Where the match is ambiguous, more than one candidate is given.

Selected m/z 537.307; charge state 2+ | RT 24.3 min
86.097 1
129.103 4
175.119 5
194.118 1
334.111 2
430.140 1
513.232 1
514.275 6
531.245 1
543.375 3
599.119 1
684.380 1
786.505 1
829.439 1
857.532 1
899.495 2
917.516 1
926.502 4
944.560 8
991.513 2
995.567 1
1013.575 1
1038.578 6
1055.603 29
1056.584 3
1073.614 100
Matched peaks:
1073.614: precursor
944.560: y_8
175.119: y_1
543.375: y_4
899.495: b_8
531.245: b_5
857.532: y_7
513.232: b_5-18
786.505: y_6
86.097: L/I immonium
Candidate: ESAKDLVRR
Conf.: 0.90
Chemical formula: C44H80N16O15; Explained intensity: 66%; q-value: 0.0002; From protein: Peripheral plasma membrane protein CASK (CASK, O14936); Protein positions: 247-255; Order taken from the database: K4-D5, L6-R8

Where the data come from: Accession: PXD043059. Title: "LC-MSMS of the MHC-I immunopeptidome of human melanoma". Taxon: Homo sapiens. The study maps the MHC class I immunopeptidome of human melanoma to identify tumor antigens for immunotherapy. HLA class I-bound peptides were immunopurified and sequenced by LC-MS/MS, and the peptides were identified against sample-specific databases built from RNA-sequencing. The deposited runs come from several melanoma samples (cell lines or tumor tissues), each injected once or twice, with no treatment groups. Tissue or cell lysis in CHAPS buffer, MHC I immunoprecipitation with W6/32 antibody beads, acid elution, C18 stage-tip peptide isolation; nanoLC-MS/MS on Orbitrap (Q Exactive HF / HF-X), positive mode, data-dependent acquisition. Protease treatment was omitted before the peptides were measured.